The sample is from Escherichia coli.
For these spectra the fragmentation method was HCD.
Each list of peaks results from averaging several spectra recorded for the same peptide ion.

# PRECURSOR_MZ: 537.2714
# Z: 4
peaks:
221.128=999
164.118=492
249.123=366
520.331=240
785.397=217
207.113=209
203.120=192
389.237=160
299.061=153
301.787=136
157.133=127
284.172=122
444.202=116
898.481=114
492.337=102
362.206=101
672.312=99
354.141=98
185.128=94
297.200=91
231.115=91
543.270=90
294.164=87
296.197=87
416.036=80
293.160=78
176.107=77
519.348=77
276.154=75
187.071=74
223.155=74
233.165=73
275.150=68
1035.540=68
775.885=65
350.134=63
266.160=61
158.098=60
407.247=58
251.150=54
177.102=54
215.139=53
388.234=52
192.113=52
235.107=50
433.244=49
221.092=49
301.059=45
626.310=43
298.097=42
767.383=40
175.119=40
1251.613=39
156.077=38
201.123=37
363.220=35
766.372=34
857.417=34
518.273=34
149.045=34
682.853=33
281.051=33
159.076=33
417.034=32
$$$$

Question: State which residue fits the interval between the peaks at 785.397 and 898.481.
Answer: With a residue mass of 113.084, leucine or isoleucine (L/I) matches the gap of 113.084.

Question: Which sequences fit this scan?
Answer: TFIAYGELSEHILEVC[Carbamidomethyl]HK (secure)

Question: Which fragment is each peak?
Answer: 284.172: y(2), 444.202: y(3), 543.270: y(4), 672.312: y(5), 785.397: y(6), 898.481: y(7), 1035.540: y(8), 518.273: y(8)++, 1251.613: y(10), 626.310: y(10)++, 682.853: y(11)++, 775.885: y(13)++, 857.417: y(14)++, 249.123: b(2), 362.206: b(3), 433.244: b(4), 266.160: y(2)-H2O, 767.383: y(6)-H2O, 231.115: b(2)-H2O, 221.128: a(2), 157.133: int(IA-CO), 159.076: int(GE-CO), 185.128: int(IA), 187.071: int(GE), 201.123: int(LS), 207.113: int(AY-CO), 221.092: int(YG), 223.155: int(HI-CO), 235.107: int(AY), 251.150: int(HI), 298.097: int(C[Carbamidomethyl]H), 350.134: int(YGE), 354.141: int(SEH)